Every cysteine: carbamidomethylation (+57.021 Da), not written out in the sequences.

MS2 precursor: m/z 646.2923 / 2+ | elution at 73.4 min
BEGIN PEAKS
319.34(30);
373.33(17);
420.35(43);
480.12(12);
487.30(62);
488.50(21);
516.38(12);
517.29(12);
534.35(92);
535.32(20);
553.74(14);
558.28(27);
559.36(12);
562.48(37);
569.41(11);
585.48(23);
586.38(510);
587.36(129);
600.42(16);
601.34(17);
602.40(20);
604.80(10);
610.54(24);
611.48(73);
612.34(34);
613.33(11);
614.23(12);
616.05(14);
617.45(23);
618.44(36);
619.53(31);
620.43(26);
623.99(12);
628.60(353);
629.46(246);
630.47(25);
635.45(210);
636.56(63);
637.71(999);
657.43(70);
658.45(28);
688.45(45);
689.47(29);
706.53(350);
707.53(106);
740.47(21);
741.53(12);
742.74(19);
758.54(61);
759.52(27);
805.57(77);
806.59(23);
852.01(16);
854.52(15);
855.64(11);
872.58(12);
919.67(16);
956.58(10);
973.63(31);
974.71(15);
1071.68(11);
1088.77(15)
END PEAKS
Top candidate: unassigned

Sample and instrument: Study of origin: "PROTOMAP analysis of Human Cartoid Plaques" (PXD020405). The biological source of the sample is Homo sapiens. The sample: material: carotid atherosclerotic plaque tissue; clinical group: carotid atherosclerosis; method: SDS-PAGE in-gel tryptic digest, label-free LC-MS/MS; fraction: gel band 10. Enzymatic digestion was performed using trypsin. Note that fragmentation was by CID. Fragments were measured at unit resolution, so match them within 0.5 m/z.